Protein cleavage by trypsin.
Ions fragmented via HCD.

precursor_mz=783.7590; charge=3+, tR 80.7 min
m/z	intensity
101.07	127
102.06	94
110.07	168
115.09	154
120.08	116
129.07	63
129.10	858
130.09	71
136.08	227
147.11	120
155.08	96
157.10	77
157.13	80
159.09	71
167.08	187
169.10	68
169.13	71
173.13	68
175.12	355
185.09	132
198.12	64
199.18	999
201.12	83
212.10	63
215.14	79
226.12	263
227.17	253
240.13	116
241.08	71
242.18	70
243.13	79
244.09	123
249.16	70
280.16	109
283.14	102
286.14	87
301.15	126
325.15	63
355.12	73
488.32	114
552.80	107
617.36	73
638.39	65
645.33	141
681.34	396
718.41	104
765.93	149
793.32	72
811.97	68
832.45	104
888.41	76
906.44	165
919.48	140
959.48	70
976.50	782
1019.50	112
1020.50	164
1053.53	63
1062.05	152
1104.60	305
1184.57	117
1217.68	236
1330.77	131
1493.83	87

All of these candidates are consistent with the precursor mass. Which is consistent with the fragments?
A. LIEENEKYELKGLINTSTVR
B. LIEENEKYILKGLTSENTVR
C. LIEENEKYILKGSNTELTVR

C

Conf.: confident, 99%
Peak assignments: 102.06 immonium E; 136.08 immonium Y; 173.13 internal-TV-CO; 175.12 y1+; 199.18 a2+; 201.12 internal-TV; 215.14 internal-LT; 227.17 b2+; 242.18 internal-LK; 243.13 internal-IE; 244.09 internal-EN; 488.32 y4+; 552.80 y10++; 617.36 y5+; 718.41 y6+; 832.45 y7+; 919.48 y8+; 959.48 y9-NH3+; 976.50 y9+; 1019.50 b8+; 1053.53 y18-NH3++; 1062.05 y18++; 1104.60 y10+; 1217.68 y11+; 1330.77 y12+; 1493.83 y13+